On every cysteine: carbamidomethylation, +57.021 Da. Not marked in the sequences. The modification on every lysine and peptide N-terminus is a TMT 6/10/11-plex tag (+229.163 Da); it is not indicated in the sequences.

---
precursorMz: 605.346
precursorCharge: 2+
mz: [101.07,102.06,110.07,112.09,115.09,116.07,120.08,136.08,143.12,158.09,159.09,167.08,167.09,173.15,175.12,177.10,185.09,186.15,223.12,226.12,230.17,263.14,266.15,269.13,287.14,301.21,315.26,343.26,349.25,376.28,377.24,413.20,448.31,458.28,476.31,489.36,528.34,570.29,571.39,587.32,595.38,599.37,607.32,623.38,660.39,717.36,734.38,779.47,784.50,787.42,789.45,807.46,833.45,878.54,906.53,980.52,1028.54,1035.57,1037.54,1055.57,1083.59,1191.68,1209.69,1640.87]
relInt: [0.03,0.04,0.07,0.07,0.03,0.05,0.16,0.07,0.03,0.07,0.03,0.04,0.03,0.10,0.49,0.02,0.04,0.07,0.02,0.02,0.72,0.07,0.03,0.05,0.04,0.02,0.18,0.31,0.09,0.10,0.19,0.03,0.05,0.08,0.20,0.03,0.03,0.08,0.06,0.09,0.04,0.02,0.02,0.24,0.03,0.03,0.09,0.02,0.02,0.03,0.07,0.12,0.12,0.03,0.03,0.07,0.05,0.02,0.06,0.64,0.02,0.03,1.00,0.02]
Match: FVFPSVER (99%)
Modifications: only the fixed ones
Theoretical neutral mass: 1208.6756 Da
Intensity explained: 61%
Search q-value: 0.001
From protein: Phosphopantetheine adenylyltransferase (coaD, Q0KEQ3)
Residues: 144-151
Taxon: Cupriavidus necator
Precursor neutral mass: 1208.677 Da
Residues the ladder does not order: P4-S5
What each peak is:
1209.69	precursor
230.17	whole tag
175.12	y1
623.38	b3
476.31	b2
377.24	b1
120.08	imm F
807.46	b5
833.45	y7
734.38	y6
587.32	y5
349.25	a1
570.29	y5-NH3
112.09	imm R-NH3
158.09	y1-NH3
789.45	b5-H2O
448.31	a2
287.14	y2-NH3
102.06	imm E
595.38	a3
906.53	b6
413.20	int(PSVE)
717.36	y6-NH3
878.54	a6
779.47	a5
1035.57	b7

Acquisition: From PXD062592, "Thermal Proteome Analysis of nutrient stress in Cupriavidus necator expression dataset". Origin (species): Cupriavidus necator H16. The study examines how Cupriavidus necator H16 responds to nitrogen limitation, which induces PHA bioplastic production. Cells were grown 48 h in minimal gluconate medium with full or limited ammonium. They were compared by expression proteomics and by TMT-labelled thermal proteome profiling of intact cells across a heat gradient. Peptides were generated by digestion with trypsin. The peptides were measured on Q Exactive. Note that fragments of known charge are reported as if singly charged.